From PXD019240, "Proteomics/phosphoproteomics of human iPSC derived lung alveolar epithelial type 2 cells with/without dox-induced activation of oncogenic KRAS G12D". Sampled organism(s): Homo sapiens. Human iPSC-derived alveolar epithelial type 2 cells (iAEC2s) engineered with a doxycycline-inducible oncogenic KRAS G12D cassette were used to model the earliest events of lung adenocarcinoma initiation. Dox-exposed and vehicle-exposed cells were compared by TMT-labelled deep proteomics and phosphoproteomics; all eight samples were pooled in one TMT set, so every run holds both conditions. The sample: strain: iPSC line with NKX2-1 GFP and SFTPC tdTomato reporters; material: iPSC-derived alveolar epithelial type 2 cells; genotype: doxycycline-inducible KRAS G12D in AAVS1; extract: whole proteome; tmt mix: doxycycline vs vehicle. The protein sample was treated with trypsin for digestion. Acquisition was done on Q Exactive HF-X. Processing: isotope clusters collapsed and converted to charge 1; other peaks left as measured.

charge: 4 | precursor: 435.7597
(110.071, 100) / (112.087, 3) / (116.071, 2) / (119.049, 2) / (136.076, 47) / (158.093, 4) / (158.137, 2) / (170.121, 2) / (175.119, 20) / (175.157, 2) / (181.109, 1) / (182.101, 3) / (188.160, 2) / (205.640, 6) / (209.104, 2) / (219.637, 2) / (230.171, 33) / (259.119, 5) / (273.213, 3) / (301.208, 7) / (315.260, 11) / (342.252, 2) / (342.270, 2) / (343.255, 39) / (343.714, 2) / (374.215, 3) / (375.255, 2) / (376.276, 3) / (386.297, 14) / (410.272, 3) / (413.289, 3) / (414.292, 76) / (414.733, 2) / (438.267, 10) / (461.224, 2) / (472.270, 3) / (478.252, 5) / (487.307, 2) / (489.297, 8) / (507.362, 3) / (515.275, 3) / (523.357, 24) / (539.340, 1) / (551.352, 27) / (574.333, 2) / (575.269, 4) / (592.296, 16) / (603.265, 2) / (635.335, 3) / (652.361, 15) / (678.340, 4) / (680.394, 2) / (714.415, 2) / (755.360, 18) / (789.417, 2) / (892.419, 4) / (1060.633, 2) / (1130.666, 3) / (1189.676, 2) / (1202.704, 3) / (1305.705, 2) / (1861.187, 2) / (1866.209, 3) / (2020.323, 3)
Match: [TMT6plex]-AHLEK[TMT6plex]ESIAQR
Assignment confidence: 0.99
Modified residues: a TMT 6/10/11-plex tag on the N-terminus and a TMT 6/10/11-plex tag on K5; Elemental formula: C70[13C]8H132N20[15N]2O22; Explained intensity: 42%; Cleavages seen: 7 of 10; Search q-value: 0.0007; From protein: Dolichyl-phosphate beta-glucosyltransferase (ALG5, Q9Y673); Protein positions: 198-208; Species: Homo sapiens; Neutral mass: 1739.010 Da
Peak assignments: 110.071 (imm H) | 112.087 (imm R-NH3) | 158.093 (y1-NH3+) | 175.119 (y1+) | 219.637 (b2++) | 230.171 (tag ion) | 273.213 (a1+) | 301.208 (b1+) | 374.215 (y3+) | 410.272 (a2+) | 438.267 (b2+) | 523.357 (a3+) | 551.352 (b3+) | 574.333 (y5+) | 680.394 (b4+) | 1060.633 (y7+) | 1189.676 (y8+)